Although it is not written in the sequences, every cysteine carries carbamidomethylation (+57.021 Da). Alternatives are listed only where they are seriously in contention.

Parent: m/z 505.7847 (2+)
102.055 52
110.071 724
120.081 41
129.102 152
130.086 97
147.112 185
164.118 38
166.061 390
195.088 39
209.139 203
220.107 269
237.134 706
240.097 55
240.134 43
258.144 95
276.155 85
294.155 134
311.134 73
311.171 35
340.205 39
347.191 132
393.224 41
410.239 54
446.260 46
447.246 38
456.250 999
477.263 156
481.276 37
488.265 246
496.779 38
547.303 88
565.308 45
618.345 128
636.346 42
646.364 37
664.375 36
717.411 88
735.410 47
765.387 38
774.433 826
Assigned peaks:
E immonium	102.055
H immonium	110.071
y1-H2O	129.102
y1-NH3	130.086
y1	147.112
int(HG)	195.088
a2	209.139
b2	237.134
y2-H2O	258.144
y2	276.155
b3	294.155
y3	347.191
b4	393.224
y4	446.260
y9-H2O^2	447.246
y9^2	456.250
prec-H2O^2	496.779
y5	547.303
b6	565.308
y6	618.345
b7-H2O	646.364
b7	664.375
y7	717.411
b8	735.410
y8	774.433
Proposed peptide: VHGVATVAEK
Confidence: 99%
PTMs: none; Calculated mass: 1009.5556 Da; Error: -0.8 ppm; Backbone bonds with an ion: 9 of 9; Protein match: Alpha-synuclein (SNCA, P37840); Residues: 49-58; Observed mass: 1009.555 Da; Termini: one end was not made by the enzyme; Stretches of unproven order: none

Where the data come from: The biological source of the sample is Homo sapiens. The sample: material: brain; extract: sarkosyl-insoluble fraction; method: label-free LC-MS/MS, Q Exactive Plus. Proteins were digested with trypsin. Fragmented by HCD.